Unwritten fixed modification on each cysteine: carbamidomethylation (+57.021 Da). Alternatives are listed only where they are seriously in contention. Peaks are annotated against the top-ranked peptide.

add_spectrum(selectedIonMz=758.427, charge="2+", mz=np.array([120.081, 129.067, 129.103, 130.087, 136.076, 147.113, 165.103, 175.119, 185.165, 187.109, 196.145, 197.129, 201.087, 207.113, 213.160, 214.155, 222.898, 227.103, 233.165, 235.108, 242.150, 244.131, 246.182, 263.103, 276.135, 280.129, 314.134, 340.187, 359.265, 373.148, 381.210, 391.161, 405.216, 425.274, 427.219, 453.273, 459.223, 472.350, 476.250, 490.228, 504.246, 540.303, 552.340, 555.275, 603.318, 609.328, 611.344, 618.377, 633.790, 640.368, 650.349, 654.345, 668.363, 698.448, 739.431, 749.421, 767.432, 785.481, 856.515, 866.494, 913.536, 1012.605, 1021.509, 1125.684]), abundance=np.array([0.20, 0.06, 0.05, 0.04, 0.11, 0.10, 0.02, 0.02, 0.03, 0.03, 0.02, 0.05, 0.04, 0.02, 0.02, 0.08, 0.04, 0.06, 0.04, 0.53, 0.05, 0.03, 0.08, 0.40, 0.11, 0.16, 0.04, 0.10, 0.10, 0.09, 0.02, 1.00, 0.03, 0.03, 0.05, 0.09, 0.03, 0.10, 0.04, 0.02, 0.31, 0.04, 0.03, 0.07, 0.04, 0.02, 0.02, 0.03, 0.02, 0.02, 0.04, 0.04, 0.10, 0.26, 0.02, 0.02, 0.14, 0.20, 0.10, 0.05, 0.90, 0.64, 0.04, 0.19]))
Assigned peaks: imm(F) 120.081, int. GA 129.067, y1-H2O 129.103, y1-NH3 130.087, y1 147.113, int. IV-CO 185.165, int. IV 213.160, int. QI-CO 214.155, int. PE 227.103, a2 235.108, int. QI 242.150, y2 246.182, b2 263.103, int. FQ 276.135, int. SPE 314.134, int. PEL 340.187, y3 359.265, b3-H2O 373.148, b3 391.161, int. SPEL 427.219, int. PELL 453.273, y4 472.350, a4 476.250, b4 504.246, int. PELLV 552.340, b5 603.318, y12-H2O 2+ 618.377, y6 698.448, precursor-H2O 2+ 749.421, y7 785.481, y8 856.515, y9 913.536, y10 1012.605, y11 1125.684
Top candidate: DFQIVGASPELLVK (99%)
Modifications: none
Molecular formula: C70H114N16O21
Monoisotopic mass: 1514.8344 Da
Bonds covered: 11 of 13
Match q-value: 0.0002
Measured neutral mass: 1514.839 Da
Residues whose order the peaks leave open: D1-F2, P9-E10

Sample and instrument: Species sampled: Verticillium dahliae JR2. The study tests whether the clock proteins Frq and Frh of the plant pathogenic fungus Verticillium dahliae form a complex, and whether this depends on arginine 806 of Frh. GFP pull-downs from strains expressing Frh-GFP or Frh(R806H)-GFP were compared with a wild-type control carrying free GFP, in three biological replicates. Recorded for this sample: strain: JR2; material: mycelium; medium: simulated xylem medium; time: 2 days; extract: GFP pull-down eluate. Digestion enzyme: trypsin. Instrument: Q Exactive HF. Charge deconvolution was applied to those fragments whose charge was readable.